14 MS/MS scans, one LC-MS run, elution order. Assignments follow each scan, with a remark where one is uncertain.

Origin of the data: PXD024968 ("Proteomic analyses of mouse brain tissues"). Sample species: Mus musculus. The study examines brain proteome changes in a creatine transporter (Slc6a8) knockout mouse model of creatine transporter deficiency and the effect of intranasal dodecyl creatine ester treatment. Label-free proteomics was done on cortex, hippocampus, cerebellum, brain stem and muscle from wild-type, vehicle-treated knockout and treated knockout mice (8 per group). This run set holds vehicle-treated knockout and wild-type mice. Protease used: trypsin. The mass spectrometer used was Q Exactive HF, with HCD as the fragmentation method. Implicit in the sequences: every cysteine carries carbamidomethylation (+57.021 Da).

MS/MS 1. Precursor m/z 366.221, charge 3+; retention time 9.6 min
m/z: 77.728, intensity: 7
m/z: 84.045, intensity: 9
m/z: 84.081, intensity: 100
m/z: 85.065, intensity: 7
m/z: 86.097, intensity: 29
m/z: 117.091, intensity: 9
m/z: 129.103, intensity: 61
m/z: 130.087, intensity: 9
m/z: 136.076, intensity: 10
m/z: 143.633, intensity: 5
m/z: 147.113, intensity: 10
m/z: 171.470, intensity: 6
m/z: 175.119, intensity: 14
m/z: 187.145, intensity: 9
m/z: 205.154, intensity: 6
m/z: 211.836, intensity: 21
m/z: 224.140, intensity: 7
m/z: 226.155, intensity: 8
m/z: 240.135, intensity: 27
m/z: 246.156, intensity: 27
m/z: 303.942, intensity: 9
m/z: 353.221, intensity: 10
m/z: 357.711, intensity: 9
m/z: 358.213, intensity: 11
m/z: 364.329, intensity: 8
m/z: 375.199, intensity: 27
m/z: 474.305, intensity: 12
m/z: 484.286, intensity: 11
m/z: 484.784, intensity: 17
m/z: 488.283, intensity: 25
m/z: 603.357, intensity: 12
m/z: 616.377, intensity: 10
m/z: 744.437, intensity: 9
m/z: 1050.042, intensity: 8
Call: KQ(-17.03)IQKLEAR
Confidence: speculative
Competing matches: KQ(-17.03)LQKLEAR (speculative)
I/L variants: identical fragment masses.
Marked peaks, taking the likeliest candidate:
y1 175.119
y2 246.156
y3 375.199
y4 488.283
y5 616.377
y6 744.437
y8 2+ 484.784
b2 240.135
b3 353.221
E-H2O immonium 84.045
K-NH3 immonium 84.081
L/I immonium 86.097

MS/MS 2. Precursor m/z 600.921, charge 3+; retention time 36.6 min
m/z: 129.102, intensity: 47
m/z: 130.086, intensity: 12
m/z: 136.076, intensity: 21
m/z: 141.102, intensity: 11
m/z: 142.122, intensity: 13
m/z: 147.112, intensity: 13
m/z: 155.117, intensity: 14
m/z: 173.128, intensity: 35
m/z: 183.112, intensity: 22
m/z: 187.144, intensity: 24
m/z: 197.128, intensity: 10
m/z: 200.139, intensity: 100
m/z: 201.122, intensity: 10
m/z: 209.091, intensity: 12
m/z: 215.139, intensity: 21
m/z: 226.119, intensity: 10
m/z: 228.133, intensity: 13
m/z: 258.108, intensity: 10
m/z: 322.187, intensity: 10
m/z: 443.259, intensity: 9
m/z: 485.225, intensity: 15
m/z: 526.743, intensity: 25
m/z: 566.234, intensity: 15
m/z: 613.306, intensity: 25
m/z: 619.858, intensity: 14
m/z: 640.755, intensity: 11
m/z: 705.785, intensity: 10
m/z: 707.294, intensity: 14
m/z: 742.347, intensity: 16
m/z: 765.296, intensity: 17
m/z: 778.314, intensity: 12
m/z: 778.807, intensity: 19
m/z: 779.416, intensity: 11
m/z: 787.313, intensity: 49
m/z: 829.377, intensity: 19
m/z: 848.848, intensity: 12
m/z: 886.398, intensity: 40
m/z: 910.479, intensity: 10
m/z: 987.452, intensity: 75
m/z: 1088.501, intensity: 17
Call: NICYVITHGDAKDQE, carrying a calcium ion in place of two protons (+37.947 Da) at an undetermined site
Confidence: tentative
Competing matches: none close
Marked peaks:
y12 2+ 707.294
y13 2+ 787.313
b2 228.133
y2-H2O 258.108
y13-H2O 2+ 778.314
y13-NH3 2+ 778.807
a2 200.139
Y immonium 136.076

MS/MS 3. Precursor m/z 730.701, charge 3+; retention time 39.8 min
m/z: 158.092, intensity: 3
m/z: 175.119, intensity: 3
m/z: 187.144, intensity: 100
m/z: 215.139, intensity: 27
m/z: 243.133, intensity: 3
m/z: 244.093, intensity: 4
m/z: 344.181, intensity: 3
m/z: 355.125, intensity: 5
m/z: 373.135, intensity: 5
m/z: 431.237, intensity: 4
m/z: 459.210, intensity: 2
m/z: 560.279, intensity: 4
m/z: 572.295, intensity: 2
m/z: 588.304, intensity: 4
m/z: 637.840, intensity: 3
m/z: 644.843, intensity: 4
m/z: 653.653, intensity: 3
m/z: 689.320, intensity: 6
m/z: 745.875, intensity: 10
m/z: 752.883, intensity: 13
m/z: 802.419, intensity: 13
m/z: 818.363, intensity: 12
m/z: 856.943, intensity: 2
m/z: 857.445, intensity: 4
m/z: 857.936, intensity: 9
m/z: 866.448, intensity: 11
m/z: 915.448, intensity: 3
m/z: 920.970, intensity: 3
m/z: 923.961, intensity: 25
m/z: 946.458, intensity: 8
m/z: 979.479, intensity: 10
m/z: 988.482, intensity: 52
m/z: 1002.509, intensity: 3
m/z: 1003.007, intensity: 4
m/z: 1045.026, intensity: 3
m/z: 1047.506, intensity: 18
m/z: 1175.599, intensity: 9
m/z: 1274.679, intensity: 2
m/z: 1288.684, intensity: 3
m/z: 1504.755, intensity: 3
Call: TLEDQVSELKTKEEEQQR
Confidence: good
Competing matches: none close
Theoretical neutral mass: 2189.0812 Da | Bonds covered: 15 of 17 | Order not shown by the fragments: S7-E8
Marked peaks:
y1 175.119
y3 431.237
y4 560.279
y5 689.320
y6 818.363
y7 946.458
y8 1047.506
y9 1175.599
y9 2+ 588.304
y10 1288.684
y10 2+ 644.843
y12 1504.755
y12 2+ 752.883
y13 2+ 802.419
y14 2+ 866.448
y15 2+ 923.961
y16 2+ 988.482
y17 2+ 1045.026
b2 215.139
b3 344.181
b4 459.210
b10 2+ 572.295
y1-NH3 158.092
y14-H2O 2+ 857.445
y14-NH3 2+ 857.936
y15-NH3 2+ 915.448
y16-H2O 2+ 979.479
a2 187.144
internal-LE 243.133
internal-DQ 244.093
internal-EDQ-H2O 355.125
internal-EDQ 373.135

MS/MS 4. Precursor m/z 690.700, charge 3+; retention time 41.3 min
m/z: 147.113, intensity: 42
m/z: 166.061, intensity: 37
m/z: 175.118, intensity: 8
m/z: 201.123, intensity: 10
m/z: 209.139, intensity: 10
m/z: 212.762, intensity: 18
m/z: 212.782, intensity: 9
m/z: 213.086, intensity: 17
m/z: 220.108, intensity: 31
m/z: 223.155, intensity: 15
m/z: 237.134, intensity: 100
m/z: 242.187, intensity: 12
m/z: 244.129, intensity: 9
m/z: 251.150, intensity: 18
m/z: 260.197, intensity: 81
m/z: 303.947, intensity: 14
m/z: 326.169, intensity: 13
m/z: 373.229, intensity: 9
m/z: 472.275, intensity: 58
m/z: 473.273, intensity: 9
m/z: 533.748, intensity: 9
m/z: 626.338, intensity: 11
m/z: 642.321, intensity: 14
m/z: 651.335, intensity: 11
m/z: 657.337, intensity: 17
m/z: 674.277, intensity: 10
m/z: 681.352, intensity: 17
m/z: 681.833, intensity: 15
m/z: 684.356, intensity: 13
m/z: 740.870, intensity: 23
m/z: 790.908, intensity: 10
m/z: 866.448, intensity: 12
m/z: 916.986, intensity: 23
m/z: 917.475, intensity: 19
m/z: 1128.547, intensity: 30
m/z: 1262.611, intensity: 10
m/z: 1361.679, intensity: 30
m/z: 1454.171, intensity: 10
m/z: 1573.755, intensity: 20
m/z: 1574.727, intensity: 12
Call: VHTNATIRNNEFTVPDLK picked at isotope +1
Confidence: good
Competing matches: none close
Theoretical neutral mass: 2068.0702 Da | Bonds covered: 6 of 17 | From protein: Titin (Ttn, A2ASS6) | Organism: Mus musculus | Order not shown by the fragments: N4-V14, P15-D16
Marked peaks:
y1 147.113
y2 260.197
y4 472.275
y15 2+ 866.448
y16 2+ 916.986
y17 3+ 657.337
b2 237.134
y2-H2O 242.187
b13-H2O 2+ 740.870
a2 209.139
precursor-H2O 3+ 684.356
internal-TV 201.123
internal-PD 213.086
internal-PDL 326.169

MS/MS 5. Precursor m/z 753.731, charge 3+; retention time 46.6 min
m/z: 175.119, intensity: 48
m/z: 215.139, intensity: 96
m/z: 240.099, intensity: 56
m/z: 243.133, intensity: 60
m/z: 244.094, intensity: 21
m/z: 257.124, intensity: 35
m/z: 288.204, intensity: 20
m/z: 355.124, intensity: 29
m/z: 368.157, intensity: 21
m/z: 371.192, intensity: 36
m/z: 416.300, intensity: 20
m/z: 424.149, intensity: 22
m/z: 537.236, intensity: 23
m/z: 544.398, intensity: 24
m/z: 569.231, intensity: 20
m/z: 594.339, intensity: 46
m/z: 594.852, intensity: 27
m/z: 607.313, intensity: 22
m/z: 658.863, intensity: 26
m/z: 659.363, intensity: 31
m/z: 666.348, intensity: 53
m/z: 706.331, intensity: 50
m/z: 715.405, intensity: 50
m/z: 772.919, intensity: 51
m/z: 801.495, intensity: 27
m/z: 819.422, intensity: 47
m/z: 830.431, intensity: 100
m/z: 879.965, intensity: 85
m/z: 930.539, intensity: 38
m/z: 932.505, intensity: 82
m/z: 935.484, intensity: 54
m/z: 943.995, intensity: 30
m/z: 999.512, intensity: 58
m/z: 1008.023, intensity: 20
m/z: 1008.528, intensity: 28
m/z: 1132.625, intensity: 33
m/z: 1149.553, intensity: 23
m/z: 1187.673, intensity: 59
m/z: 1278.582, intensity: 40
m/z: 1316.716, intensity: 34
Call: LEQQVDDLEGSLEQEKKLR picked at isotope +2
Confidence: tentative
Competing matches: LEQQVDDLEGSLEQEKKIR picked at isotope +2 (tentative)
I/L variants: identical fragment masses.
Marked peaks, taking the likeliest candidate:
y1 175.119
y2 288.204
y3 416.300
y4 544.398
y6 801.495
y7 930.539
y10 1187.673
y10 2+ 594.339
y11 1316.716
y11 2+ 658.863
y12 2+ 715.405
y13 2+ 772.919
y14 2+ 830.431
y15 2+ 879.965
y16 2+ 943.995
y17 2+ 1008.023
b2 243.133
b3 371.192
y16-NH3 2+ 935.484
y17-NH3 2+ 999.512
a2 215.139
internal-QQ 257.124
y11 2+ 13C 659.363
y17 2+ 13C 1008.528

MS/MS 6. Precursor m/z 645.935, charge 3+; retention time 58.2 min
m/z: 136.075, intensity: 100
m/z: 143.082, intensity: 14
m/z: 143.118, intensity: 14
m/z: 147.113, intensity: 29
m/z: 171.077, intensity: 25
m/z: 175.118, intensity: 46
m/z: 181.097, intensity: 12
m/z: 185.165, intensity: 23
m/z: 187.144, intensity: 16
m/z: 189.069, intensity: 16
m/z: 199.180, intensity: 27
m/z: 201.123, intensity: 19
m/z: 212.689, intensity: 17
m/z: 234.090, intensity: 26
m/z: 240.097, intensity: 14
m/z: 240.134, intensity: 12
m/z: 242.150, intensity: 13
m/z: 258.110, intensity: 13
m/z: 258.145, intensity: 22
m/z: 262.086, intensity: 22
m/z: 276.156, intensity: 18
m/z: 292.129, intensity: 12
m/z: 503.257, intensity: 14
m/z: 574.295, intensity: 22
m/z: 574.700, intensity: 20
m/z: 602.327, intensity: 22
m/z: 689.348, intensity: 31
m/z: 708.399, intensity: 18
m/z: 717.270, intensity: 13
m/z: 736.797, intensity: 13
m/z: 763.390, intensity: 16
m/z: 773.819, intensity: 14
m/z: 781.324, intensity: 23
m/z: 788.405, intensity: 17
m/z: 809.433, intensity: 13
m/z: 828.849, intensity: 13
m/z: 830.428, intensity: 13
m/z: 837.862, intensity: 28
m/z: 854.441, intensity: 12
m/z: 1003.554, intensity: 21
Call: CTLADDAAYEVAVQDEK, carrying a calcium ion in place of two protons (+37.947 Da) at an undetermined site
Confidence: tentative
Competing matches: none close
Marked peaks:
y1 147.113
y2 276.156
y6 689.348
y14 2+ 781.324
y15 2+ 837.862
b2 262.086
y2-H2O 258.145
y13-H2O 2+ 736.797
a2 234.090
internal-AA 143.082
internal-DAA 258.110
Y immonium 136.075

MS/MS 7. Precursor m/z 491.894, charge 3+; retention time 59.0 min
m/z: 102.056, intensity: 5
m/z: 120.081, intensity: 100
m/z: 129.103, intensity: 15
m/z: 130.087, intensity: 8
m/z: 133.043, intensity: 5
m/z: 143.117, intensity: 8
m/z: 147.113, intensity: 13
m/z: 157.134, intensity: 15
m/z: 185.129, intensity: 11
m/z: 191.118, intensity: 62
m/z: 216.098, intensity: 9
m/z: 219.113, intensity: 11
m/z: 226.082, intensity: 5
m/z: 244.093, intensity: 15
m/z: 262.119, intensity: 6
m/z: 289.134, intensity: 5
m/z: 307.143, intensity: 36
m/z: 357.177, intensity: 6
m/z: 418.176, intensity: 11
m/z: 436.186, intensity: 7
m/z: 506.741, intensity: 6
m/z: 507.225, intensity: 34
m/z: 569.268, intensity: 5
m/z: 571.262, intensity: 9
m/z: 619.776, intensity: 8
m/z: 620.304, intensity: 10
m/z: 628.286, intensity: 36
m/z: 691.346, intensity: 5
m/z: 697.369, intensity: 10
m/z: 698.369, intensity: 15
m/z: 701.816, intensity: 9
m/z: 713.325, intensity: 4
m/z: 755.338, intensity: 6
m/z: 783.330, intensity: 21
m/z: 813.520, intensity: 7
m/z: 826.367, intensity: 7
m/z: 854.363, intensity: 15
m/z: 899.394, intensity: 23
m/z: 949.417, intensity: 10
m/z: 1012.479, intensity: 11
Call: AFNELGEALAECK and a sodium ion in place of a proton (+21.982 Da), position not fixed by the fragments
Confidence: good
Competing matches: none close
From protein: Myosin-binding protein C, fast-type (Mybpc2, Q5XKE0) | Organism: Mus musculus
Marked peaks:
y1 147.113
y2 307.143
y3 436.186
y4 507.225
y5 620.304
y6 691.346
y8 899.394
y9 1012.479
y9 2+ 506.741
y10 2+ 571.262
y11 2+ 628.286
y12 2+ 701.816
b2 219.113
b7 783.330
b8 854.363
y1-H2O 129.103
y1-NH3 130.087
y2-H2O 289.134
y3-H2O 418.176
y11-NH3 2+ 619.776
a2 191.118
a7 755.338
a8 826.367
internal-AL-CO 157.134
internal-AL 185.129
internal-NE-CO 216.098
internal-NE-H2O 226.082
internal-NE 244.093
internal-FN 262.119
internal-NEL 357.177
E immonium 102.056
F immonium 120.081
C(cam) immonium 133.043

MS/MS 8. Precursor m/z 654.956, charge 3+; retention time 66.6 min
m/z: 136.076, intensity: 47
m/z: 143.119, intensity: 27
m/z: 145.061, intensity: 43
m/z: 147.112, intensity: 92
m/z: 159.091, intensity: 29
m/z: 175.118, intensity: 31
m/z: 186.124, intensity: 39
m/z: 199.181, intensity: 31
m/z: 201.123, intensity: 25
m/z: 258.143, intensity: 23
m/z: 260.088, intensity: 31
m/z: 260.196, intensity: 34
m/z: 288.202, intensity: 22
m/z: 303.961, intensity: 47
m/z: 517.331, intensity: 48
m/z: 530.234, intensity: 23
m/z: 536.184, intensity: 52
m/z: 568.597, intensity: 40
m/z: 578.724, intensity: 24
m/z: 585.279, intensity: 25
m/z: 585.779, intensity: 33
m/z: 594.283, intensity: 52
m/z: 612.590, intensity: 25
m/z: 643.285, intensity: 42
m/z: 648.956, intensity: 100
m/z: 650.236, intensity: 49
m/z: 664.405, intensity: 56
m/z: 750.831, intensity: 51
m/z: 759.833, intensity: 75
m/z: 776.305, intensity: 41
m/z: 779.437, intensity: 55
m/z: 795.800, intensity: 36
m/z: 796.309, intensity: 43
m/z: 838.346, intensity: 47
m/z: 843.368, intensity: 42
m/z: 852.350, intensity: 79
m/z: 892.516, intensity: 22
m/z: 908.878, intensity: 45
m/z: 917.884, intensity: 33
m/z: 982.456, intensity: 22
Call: no peptide assigned

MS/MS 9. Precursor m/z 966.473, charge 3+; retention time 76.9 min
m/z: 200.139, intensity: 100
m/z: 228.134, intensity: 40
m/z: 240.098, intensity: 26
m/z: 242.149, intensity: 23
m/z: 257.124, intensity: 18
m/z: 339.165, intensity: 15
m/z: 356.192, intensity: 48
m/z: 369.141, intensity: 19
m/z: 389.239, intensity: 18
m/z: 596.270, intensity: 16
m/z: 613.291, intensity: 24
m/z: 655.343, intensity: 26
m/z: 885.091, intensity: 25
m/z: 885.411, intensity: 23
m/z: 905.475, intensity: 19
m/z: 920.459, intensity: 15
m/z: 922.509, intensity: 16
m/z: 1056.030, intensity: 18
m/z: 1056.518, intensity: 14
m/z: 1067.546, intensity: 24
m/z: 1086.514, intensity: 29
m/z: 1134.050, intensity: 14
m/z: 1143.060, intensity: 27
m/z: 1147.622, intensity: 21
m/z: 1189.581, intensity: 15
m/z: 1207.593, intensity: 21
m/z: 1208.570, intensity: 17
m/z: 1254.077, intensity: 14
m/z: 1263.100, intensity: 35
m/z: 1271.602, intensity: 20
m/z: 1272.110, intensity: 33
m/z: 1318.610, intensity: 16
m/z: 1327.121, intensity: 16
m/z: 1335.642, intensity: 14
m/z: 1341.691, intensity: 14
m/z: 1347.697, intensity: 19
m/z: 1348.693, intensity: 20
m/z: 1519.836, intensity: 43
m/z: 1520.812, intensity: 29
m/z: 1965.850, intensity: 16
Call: NLQQEISDLTEQIAEGGKHIHELEK, carrying a potassium ion in place of a proton (+37.956 Da) at an undetermined site
Confidence: tentative
Competing matches: none close
Marked peaks:
y3 389.239
y5 655.343
y7 905.475
y10 1147.622
y12 1347.697
y19 2+ 1086.514
y20 2+ 1143.060
y21 2+ 1207.593
y22 2+ 1271.602
y23 2+ 1335.642
b2 228.134
b3 356.192
b5 613.291
y20-H2O 2+ 1134.050
y22-NH3 2+ 1263.100
y23-NH3 2+ 1327.121
b3-NH3 339.165
b5-NH3 596.270
a2 200.139
internal-LQ 242.149
internal-QQ 257.124
y22 2+ 13C 1272.110
y12 13C 1348.693

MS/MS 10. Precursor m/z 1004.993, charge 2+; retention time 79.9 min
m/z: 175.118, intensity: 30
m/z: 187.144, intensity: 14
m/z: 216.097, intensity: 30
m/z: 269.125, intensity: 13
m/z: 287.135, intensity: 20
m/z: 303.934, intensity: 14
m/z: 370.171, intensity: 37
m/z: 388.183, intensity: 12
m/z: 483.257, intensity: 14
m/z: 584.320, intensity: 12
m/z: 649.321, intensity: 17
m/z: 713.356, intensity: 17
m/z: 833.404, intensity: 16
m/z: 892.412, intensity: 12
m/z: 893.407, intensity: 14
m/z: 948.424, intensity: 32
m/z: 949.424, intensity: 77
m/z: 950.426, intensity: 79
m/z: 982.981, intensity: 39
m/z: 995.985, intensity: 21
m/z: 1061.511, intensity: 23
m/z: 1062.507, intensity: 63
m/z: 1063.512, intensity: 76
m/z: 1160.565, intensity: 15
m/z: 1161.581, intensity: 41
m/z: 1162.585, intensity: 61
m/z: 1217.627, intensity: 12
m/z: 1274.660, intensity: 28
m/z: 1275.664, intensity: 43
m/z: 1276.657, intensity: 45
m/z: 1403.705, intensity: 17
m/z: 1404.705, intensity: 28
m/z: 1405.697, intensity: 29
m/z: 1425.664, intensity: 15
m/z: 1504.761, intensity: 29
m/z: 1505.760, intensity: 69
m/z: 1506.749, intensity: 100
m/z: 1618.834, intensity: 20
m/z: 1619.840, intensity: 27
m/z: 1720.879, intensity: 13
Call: TLETTISGLTAGEEYVFR plus a sodium ion in place of a proton (+21.982 Da), site not determined
Confidence: speculative
Competing matches: QVQM(+15.99)CKRNLEVMDSVR (speculative)
Another sequence also explains some of the peaks.
Marked peaks, taking the likeliest candidate:
y1 175.118
y4 584.320
y5 713.356
y15 2+ 833.404
b14 1425.664
a2 187.144
precursor-H2O 2+ 995.985

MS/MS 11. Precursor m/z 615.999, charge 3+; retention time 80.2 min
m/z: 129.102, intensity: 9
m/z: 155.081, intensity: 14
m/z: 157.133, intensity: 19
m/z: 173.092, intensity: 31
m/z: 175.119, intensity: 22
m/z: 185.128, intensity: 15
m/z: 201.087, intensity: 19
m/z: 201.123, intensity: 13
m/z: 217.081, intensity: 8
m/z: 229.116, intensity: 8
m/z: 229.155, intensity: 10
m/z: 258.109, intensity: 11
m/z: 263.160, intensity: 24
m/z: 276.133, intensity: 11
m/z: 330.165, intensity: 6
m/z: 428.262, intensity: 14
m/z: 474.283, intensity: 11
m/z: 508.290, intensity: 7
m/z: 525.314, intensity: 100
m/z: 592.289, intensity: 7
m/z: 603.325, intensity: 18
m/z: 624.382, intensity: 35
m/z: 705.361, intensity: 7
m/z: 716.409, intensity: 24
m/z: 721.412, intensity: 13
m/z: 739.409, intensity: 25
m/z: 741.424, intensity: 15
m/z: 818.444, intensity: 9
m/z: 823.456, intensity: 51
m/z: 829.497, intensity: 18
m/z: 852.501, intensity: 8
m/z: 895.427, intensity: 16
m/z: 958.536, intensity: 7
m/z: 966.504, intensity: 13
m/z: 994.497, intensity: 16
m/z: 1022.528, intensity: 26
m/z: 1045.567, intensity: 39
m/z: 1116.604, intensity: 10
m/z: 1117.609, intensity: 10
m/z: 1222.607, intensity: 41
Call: not identified

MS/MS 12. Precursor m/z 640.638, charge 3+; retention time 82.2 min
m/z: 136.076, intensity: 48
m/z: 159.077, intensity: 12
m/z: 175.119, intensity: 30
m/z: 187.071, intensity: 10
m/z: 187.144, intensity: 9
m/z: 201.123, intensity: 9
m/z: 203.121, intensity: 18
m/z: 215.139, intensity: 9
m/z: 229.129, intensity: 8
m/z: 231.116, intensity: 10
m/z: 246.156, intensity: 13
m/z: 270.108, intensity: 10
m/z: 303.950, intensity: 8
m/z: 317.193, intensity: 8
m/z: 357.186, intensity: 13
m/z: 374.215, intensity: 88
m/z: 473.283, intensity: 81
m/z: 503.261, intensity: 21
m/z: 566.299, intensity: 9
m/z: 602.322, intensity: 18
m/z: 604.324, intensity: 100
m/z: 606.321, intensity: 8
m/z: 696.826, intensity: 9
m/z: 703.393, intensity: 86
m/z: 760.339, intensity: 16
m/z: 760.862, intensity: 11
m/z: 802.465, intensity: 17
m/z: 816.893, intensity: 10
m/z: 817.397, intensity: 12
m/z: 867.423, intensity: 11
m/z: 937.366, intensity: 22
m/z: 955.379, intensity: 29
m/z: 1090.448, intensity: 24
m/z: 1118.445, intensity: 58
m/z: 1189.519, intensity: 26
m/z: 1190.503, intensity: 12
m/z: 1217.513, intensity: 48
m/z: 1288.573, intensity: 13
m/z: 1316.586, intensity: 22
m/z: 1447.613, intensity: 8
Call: DATLQDMGTYVVMVGAAR with a sodium ion in place of a proton (+21.982 Da); the site is not settled
Confidence: good
Competing matches: none close
From protein: Titin (Ttn, A2ASS6) | Organism: Mus musculus
Marked peaks:
y1 175.119
y2 246.156
y3 317.193
y4 374.215
y5 473.283
y6 604.324
y7 703.393
y8 802.465
y15 2+ 816.893
y16 2+ 867.423
b2 187.071
b9 955.379
b10 1118.445
b11 1217.513
b12 1316.586
b13 1447.613
y2-NH3 229.129
y4-NH3 357.186
b3-H2O 270.108
b9-H2O 937.366
a2 159.077
a10 1090.448
a11 1189.519
internal-TL-CO 187.144
internal-VM-CO 203.121
internal-TL 215.139
internal-VM 231.116
Y immonium 136.076
y15 2+ 13C 817.397

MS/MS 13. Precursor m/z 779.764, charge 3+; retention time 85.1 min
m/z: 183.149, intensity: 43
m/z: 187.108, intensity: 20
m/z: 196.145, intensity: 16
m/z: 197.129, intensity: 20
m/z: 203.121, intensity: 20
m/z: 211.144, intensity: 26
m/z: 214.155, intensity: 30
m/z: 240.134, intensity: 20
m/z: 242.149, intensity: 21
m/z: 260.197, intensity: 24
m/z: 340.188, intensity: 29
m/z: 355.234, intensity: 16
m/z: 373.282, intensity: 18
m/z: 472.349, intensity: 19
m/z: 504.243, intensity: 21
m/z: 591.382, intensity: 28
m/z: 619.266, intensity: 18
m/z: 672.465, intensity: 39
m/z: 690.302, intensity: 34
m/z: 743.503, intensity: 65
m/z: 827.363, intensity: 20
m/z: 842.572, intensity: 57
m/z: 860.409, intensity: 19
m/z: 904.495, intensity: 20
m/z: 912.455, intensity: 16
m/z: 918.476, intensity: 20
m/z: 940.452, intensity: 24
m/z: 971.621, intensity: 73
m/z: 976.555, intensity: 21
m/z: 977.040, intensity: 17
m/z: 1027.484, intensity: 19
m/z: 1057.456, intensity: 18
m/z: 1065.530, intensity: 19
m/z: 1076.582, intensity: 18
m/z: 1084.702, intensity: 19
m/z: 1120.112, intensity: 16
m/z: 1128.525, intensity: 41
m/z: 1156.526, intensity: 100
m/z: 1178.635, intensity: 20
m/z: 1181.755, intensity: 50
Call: no reliable match

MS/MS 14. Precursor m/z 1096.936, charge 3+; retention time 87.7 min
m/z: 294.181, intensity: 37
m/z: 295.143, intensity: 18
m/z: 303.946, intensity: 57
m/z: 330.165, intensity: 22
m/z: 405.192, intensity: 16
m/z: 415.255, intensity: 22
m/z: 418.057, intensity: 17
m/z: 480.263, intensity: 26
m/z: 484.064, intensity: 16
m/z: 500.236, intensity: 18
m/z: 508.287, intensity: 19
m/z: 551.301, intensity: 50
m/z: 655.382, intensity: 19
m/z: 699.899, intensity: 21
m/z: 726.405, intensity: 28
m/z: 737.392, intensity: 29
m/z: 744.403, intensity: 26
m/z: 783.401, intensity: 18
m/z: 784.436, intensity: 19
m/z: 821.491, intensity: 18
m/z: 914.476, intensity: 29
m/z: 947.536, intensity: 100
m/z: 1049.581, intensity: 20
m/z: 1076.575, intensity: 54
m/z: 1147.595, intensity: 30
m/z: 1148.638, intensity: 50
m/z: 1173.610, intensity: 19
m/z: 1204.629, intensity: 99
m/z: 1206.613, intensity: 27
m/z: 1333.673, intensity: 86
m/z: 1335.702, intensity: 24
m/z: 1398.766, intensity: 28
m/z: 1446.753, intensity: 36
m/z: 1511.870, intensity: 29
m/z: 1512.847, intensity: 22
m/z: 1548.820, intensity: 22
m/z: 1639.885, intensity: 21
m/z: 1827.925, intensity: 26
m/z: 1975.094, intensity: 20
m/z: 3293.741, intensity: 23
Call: LTDISTIIGKEVQLQTTIEGAEPISVAWFK picked at isotope +1
Confidence: good
Competing matches: none close
Theoretical neutral mass: 3286.7701 Da | Bonds covered: 14 of 29 | From protein: Titin (Ttn, A2ASS6) | Organism: Mus musculus | Order not shown by the fragments: L1-D3, I4-I7, I8-Q13, Q15-T17, P23-I24, S25-V26, F29-K30
Marked peaks:
y2 294.181
y3 480.263
y4 551.301
y6 737.392
y8 947.536
y9 1076.575
y10 1147.595
y11 1204.629
y12 1333.673
y13 1446.753
b3 330.165
b7 744.403
b13 1398.766
b13 2+ 699.899
b14 1511.870
b7-H2O 726.405
internal-AWF 405.192
internal-ISTI 415.255